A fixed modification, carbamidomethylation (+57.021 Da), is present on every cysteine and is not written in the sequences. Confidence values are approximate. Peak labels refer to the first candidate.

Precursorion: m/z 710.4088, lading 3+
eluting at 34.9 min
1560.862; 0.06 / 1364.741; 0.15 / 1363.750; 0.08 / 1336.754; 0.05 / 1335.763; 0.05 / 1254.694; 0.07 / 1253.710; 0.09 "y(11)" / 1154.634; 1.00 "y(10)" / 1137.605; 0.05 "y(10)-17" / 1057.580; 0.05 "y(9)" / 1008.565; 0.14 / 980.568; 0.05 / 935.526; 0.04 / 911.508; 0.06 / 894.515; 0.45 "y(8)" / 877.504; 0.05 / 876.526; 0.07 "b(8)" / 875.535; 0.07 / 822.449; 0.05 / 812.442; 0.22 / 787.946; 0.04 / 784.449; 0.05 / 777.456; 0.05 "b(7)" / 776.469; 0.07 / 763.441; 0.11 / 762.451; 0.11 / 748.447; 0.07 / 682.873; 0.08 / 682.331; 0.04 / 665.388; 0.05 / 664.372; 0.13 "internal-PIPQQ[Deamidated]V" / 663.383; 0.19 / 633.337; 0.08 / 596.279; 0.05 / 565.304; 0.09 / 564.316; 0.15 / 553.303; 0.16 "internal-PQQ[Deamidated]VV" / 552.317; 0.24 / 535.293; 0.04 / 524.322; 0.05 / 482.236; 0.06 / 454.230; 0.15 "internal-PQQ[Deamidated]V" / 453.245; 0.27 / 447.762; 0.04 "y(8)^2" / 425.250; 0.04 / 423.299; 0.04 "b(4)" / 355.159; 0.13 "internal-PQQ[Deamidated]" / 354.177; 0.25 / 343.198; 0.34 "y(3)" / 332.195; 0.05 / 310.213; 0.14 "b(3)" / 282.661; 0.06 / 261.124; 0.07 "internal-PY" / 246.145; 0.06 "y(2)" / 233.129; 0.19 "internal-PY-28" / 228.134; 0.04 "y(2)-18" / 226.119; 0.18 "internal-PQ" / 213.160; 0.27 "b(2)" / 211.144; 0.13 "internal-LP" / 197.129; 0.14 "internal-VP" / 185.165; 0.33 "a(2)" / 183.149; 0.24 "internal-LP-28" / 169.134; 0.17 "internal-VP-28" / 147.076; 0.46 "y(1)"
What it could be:
1. VLPIPQQ[Deamidated]VVPYPQRAVPVQ 0.50
2. VLPIPQ[Deamidated]QVVPYPQRAVPVQ 0.45
The site of the modification is ambiguous.
Taxon: Homo sapiens
Neutral mass: 2128.205 Da

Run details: Sample: Homo sapiens. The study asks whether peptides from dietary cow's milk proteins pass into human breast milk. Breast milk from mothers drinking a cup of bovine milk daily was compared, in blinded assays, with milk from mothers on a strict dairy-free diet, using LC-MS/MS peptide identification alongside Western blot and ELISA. Sample details: material: breast milk. The fragmentation method was HCD.